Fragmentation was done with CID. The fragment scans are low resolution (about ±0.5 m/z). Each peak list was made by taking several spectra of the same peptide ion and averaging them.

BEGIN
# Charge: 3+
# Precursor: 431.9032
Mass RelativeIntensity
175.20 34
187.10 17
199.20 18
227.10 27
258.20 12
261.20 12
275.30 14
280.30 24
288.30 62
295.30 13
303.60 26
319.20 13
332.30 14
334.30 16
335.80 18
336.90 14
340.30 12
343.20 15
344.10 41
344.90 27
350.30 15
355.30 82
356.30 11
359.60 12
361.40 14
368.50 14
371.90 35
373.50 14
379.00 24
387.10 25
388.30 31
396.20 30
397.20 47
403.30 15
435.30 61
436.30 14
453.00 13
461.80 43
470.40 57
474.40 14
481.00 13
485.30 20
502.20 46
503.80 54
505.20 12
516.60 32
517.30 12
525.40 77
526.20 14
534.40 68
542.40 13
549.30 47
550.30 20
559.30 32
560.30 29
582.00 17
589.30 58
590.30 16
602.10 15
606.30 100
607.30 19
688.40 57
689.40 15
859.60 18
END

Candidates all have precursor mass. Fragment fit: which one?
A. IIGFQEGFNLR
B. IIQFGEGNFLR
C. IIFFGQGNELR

Candidate B.

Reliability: 99%
Fragment assignments: y5+ = 606.30; b3+ = 355.30; y9++ = 534.40; y2+ = 288.30; y3+ = 435.30; y8++ = 470.40; b6+ = 688.40; b9++ = 503.80; y7++ = 397.20; y4+ = 549.30; b4+ = 502.20; y1+ = 175.20; b5+ = 559.30; b2+ = 227.10; y5++ = 303.60; b5++ = 280.30; b4-NH3+ = 485.30; y4+ isotope = 550.30; y5+ isotope = 607.30; a2+ = 199.20; b8+ = 859.60; b6+ isotope = 689.40; b7++ = 373.50; y6++ = 368.50; y3+ isotope = 436.30; y4++ = 275.30; b3+ isotope = 356.30